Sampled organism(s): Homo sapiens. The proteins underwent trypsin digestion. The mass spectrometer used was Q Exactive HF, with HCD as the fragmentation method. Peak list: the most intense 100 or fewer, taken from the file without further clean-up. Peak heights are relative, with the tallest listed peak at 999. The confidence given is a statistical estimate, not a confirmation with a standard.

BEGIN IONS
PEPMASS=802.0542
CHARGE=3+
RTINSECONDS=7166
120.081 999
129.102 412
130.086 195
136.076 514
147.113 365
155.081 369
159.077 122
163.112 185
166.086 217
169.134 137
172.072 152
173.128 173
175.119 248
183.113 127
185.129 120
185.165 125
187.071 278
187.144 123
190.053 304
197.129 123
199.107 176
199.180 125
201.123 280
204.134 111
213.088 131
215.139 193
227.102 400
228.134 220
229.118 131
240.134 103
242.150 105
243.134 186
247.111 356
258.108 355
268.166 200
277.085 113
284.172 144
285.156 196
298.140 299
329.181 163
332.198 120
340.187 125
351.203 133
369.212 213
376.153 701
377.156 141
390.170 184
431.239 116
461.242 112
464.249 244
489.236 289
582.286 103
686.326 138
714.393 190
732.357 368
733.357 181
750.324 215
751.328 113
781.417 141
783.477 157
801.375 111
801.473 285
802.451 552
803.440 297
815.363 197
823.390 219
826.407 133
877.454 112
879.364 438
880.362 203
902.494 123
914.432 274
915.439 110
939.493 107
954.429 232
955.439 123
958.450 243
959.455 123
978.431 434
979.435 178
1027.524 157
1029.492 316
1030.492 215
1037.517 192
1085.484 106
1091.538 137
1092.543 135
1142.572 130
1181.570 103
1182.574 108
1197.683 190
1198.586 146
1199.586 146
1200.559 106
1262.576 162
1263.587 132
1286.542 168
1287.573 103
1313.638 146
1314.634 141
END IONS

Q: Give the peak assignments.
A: Imm-F 120.081 | y1-H2O 129.102 | y1-NH3 130.086 | y1 147.113 | b2 155.081 | ALG internal 242.150 | b3 268.166 | y2 284.172 | LGN internal 285.156 | PEA internal 298.140 | b4-H2O 351.203 | b4 369.212 | y3 431.239 | PEALGN internal 582.286 | y6-CH4SO 686.326 | b7 732.357 | b7 isotope 733.357 | y6 750.324 | y6 isotope 751.328 | y7-CH4SO 815.363 | y7 879.364 | y7 isotope 880.362 | y8-CH4SO 914.432 | y8-CH4SO isotope 915.439 | b9 958.450 | b9 isotope 959.455 | y8 978.431 | y8 isotope 979.435 | y9-CH4SO 1027.524 | b10 1029.492 | b10 isotope 1030.492 | b11 1142.572 | y11-CH4SO 1198.586 | y11-CH4SO isotope 1199.586 | y11 1262.576 | y11 isotope 1263.587 | b13 1313.638 | b13 isotope 1314.634

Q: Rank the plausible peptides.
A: PGLTSFEPEALGNLVEGM[+15.9949]DFHK (confidence 99%)

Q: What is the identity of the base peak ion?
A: Identity of m/z 120.081: Imm-F - the immonium ion of phenylalanine.

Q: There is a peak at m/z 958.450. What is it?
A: m/z 958.450: b9, the first 9 residues (PGLTSFEPE), charge 1+.

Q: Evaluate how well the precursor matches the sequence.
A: Calculation gives m/z 802.0545, hence an error of -0.4 ppm.